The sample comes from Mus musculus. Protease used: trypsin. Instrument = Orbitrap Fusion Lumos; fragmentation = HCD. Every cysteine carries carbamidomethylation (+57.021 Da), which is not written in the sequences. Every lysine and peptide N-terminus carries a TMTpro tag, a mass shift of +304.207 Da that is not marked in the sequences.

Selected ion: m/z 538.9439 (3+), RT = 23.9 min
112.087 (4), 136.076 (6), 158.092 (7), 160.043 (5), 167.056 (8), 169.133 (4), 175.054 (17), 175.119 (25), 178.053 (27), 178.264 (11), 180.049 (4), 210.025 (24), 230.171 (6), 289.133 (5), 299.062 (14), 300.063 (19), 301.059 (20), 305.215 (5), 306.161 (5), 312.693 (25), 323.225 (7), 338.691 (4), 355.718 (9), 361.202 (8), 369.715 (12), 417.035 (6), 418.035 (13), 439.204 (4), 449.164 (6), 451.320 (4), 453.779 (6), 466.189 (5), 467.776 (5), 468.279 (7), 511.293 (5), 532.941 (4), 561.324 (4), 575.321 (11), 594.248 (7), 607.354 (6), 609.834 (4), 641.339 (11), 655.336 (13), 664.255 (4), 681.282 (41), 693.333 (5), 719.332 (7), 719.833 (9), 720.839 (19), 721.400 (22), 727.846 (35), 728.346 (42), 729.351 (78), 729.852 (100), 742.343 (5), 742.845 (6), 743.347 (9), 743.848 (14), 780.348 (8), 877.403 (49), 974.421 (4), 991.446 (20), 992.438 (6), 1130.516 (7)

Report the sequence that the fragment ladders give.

The uncharged mass of the precursor at m/z 538.9439 (3+) is 1613.810 Da.

y series read C-terminus first; origin at water plus a proton (19.018):
y1 175.119: +156.101 = R
y2 306.161: +131.042 = M
y3 466.189: +160.028 = C(+57.02)
y4 594.248: +128.059 = Q
y5 681.282: +87.034 = S
y6 780.348: +99.066 = V
y7 877.403: +97.055 = P
y8 991.446: +114.043 = N
Step from the final y ion to the whole peptide (MH+): 623.37 = a gap (could be R + Y, after taking off the terminal +304.21, in either order)

Result: {623.37}NPVSQCMR, incomplete where a mass is shown.

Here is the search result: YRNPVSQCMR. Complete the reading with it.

[TMTpro]-YR accounts for the 623.37 gap (calc. 623.372).
Its calculated mass is 1613.809 Da, and the precursor gives 1613.810.

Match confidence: very strong, 99%
Labelled peaks:
y1 175.12
y2 306.16
y3 466.19
y4 594.25
y5 681.28
y6 780.35
y7 877.40
y7++ 439.20
y8 991.45
b1 468.28
b2++ 312.69
b3++ 369.72
b5++ 467.78
b6++ 511.29
b7++ 575.32
b8++ 655.34
y1-NH3 158.09
y2-NH3 289.13
y3-NH3 449.16
y5-NH3 664.26
y8-NH3 974.42
y9-NH3 1130.52
b2-NH3 607.35
b3-NH3 721.40
b3-NH3++ 361.20
precursor-H2O+++ 532.94
immonium R-NH3 112.09
immonium Y 136.08
tag ion 305.22